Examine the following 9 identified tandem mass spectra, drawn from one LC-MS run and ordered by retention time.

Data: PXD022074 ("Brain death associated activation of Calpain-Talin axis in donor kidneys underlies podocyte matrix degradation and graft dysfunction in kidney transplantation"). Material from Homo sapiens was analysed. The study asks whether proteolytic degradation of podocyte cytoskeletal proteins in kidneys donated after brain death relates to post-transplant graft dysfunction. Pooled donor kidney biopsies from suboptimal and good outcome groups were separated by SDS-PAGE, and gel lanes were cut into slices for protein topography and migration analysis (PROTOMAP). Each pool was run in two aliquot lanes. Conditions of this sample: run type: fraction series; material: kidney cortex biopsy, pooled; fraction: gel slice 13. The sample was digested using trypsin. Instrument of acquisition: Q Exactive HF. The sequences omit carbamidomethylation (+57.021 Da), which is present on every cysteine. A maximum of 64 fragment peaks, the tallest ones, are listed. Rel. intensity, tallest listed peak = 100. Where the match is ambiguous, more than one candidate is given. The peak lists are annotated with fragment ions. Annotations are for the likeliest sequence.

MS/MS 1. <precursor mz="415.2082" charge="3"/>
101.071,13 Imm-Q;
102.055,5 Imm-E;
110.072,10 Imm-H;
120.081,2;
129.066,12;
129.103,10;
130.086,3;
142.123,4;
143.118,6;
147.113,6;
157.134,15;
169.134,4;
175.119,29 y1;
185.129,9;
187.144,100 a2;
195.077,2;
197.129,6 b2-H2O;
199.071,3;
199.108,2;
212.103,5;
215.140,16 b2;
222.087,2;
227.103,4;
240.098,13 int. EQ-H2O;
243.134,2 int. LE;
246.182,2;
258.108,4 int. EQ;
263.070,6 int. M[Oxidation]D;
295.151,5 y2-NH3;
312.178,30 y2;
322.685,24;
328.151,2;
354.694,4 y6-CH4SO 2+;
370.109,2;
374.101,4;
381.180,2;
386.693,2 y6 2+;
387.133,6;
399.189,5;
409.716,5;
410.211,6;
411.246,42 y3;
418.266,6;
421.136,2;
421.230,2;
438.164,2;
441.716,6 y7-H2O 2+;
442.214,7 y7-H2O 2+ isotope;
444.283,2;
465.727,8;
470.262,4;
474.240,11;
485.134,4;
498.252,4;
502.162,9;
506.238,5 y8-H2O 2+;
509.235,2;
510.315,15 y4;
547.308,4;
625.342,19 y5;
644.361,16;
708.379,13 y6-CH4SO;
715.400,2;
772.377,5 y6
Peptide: TLEQM[Oxidation]DVVHR - 0.99

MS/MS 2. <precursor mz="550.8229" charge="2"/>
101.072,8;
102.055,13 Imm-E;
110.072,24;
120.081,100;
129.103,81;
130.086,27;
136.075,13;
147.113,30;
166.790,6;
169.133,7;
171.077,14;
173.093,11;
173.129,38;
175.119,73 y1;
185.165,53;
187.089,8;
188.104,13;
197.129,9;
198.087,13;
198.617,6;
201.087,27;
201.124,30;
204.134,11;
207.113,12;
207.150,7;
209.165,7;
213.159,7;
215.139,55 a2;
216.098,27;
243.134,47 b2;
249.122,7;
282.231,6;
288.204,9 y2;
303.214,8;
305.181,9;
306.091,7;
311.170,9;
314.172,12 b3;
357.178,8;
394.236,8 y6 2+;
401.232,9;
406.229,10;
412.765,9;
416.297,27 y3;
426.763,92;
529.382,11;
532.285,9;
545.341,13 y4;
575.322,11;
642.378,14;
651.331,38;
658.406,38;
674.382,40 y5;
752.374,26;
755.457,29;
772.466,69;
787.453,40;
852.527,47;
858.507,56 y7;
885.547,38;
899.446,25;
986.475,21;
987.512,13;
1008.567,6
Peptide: LEALEEKIR - 0.90
Likely also present: ISFTGSTTTGK/2 at m/z 550.28, with 147.11: y1; 201.12: b2; 204.13: y2; 305.18: y3; 406.23: y4; 651.33: y7; 752.37: y8; 899.45: y9; 986.48: y10

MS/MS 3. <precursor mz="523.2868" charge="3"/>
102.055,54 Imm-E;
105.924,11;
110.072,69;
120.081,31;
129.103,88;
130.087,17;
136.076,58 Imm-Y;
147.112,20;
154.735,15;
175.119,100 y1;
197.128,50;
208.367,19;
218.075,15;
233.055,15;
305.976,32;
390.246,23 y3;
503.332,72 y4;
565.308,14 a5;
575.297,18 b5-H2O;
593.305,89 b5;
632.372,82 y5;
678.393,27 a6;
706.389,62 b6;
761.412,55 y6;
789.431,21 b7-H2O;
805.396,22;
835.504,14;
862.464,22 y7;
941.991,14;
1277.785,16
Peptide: RYVSSLTEEISKR - 0.99

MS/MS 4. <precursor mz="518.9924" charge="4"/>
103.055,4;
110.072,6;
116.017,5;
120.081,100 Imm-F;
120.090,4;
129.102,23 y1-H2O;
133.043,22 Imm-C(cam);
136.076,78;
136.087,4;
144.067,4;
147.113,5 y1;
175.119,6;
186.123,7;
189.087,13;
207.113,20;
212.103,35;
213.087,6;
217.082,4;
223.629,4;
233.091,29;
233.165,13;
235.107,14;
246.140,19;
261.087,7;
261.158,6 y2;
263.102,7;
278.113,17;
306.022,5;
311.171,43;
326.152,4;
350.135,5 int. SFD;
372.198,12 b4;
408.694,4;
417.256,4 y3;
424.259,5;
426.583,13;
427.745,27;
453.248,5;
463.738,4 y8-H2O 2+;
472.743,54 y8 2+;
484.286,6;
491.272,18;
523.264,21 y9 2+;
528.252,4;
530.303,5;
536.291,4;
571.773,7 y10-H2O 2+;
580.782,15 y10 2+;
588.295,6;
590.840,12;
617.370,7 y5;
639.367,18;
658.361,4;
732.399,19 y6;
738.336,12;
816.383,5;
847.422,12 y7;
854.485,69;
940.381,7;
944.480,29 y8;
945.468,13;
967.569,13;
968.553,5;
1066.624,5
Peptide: GRGTFCSFDTPDDSIRNK - 0.99

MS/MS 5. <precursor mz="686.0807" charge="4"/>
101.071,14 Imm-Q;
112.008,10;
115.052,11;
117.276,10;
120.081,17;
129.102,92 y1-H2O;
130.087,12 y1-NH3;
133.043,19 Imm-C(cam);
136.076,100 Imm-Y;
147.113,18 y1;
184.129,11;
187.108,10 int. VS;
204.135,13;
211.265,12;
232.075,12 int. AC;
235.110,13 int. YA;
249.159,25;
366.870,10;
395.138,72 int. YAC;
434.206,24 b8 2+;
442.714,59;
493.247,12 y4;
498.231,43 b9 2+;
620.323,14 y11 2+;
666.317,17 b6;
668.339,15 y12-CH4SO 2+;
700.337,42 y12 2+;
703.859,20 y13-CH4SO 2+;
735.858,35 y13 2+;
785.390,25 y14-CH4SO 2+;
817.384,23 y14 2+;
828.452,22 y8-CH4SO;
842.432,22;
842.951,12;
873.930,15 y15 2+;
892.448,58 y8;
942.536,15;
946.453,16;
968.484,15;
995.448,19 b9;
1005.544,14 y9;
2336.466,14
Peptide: KDHADVSNQLYACYAIGKDVQAM[Oxidation]K - 0.90

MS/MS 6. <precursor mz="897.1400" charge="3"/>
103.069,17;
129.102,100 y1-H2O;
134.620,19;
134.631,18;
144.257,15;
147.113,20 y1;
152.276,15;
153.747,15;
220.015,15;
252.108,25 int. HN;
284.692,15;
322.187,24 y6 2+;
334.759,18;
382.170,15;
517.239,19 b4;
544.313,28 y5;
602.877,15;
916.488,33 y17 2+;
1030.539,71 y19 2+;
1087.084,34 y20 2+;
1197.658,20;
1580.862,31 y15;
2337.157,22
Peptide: SDKWIDIHNPATNEVIGRVPQATK - 0.90

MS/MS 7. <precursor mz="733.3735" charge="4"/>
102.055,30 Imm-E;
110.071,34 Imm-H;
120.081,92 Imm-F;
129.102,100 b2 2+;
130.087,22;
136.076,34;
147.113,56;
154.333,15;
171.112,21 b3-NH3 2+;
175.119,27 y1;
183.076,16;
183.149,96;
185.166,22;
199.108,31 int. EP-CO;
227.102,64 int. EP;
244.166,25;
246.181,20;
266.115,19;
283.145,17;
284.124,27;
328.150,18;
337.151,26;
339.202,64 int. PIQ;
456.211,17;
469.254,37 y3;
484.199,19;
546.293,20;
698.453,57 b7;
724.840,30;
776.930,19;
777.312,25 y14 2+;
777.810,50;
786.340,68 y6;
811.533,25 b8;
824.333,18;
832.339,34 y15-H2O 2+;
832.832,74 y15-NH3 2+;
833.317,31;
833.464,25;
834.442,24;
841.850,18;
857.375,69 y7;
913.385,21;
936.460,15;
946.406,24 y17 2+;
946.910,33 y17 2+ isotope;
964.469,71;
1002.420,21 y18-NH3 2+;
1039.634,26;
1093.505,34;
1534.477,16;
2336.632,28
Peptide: KKTVAGIIVEPIQSEGGDNHASDDFFR - 0.90

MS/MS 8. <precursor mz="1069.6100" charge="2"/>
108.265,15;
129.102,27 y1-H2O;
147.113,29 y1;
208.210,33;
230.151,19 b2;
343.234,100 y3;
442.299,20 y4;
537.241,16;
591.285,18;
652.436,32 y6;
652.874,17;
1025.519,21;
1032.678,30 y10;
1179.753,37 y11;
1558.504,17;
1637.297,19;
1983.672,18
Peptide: TKVMQEEIFGPILPIVPVK - 0.90

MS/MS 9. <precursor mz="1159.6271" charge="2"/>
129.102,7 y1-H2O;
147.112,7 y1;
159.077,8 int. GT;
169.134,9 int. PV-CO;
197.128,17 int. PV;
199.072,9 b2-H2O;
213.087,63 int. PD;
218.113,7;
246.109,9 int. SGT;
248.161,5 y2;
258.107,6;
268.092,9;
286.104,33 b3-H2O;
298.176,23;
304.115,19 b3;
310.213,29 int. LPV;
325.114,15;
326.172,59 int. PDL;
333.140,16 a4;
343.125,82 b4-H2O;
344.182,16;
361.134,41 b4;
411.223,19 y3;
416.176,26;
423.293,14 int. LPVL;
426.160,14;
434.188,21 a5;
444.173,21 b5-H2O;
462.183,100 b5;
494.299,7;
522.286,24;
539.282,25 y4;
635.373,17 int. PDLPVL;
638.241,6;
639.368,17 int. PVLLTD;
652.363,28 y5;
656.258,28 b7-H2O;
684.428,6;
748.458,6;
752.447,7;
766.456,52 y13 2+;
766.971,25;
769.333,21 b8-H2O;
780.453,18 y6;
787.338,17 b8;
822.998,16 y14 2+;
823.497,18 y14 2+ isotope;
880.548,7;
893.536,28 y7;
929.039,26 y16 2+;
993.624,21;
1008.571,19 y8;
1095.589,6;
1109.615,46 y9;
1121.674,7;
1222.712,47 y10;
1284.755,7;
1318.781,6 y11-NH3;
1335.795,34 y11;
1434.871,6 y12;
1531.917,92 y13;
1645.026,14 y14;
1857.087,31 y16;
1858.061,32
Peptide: [Acetyl]-SSSGTPDLPVLLTDLKIQYTK - 0.99